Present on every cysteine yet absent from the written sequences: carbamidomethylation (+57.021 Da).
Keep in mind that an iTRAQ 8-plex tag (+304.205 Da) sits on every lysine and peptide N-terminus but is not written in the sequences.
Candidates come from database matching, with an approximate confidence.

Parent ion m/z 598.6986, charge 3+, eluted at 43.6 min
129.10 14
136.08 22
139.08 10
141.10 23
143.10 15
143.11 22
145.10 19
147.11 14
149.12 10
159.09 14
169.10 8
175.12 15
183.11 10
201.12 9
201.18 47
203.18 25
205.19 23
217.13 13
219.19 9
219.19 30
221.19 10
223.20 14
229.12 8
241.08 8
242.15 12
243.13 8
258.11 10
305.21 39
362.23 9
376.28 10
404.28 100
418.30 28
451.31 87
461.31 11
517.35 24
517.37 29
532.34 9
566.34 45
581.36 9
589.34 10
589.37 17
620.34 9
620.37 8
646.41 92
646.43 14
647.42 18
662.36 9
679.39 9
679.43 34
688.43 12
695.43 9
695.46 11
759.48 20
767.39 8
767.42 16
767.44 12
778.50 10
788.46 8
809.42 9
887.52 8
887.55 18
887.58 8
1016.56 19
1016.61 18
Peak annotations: 404.28 is b1, 451.31 is y1, 517.37 is b2, 566.34 is y2, 646.41 is b3, 679.43 is y3, 778.50 is y4, 887.55 is b5
First choice: VIELQEVIDK - 99%
PTMs: only the fixed ones
Elemental formula: C67[13C]14H140N18[15N]2O24
Calculated mass: 1793.0760 Da
Precursor error: -1.1 ppm
Intensity explained: 34%
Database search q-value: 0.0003
Protein: PTPRF interacting protein alpha 1 (PPFIA1, A0ABI8AEM7)
Position in protein: 424-433
Taxon: Felis catus
Neutral mass: 1793.074 Da

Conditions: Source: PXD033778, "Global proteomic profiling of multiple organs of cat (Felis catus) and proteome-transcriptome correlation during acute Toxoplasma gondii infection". The sample was prepared from Felis catus. The sample: time: 7 days post-infection. Protein digestion was performed with trypsin. Instrument = TripleTOF 5600.